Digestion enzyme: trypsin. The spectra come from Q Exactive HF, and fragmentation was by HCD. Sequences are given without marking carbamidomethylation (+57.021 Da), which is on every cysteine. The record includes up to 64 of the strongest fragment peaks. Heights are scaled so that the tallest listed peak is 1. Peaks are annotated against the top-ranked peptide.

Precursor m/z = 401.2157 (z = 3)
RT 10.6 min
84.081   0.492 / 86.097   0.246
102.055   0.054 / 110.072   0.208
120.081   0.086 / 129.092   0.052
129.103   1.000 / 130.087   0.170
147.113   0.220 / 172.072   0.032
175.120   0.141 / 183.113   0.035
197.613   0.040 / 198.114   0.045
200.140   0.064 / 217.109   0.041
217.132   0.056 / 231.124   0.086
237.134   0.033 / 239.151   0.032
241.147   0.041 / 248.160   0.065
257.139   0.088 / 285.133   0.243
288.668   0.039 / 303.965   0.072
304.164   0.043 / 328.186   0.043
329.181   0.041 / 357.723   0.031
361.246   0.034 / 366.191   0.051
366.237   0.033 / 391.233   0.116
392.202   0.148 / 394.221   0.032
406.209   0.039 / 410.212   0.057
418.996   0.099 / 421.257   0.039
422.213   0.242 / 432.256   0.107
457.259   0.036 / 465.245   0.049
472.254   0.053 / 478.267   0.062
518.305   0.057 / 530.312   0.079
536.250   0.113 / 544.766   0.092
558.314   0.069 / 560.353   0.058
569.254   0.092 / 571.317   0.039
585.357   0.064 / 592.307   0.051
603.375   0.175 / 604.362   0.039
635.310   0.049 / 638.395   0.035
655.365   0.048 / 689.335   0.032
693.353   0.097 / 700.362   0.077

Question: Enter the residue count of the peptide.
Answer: Number of residues: 11.

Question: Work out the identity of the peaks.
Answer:
y1: 147.113
y3: 391.233
y4: 478.267
y5: 592.307
y6: 693.353
y8++: 465.245
b4: 410.212
b8++: 406.209
y1-H2O: 129.103
y1-NH3: 130.087
y4-NH3++: 231.124
b4-H2O: 392.202
K-NH3 immonium: 84.081
H immonium: 110.072
F immonium: 120.081

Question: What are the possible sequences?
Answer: SGKHVTNSPFK [0.99]

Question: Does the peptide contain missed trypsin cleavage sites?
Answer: It contains 1, located after K3.

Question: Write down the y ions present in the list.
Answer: y1, y3, y4, y5, y6 and y8.

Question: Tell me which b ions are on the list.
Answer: b4 and b8.

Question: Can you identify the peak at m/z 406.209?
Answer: Identity of m/z 406.209: b8++ - the first 8 residues (SGKHVTNS), charge 2+.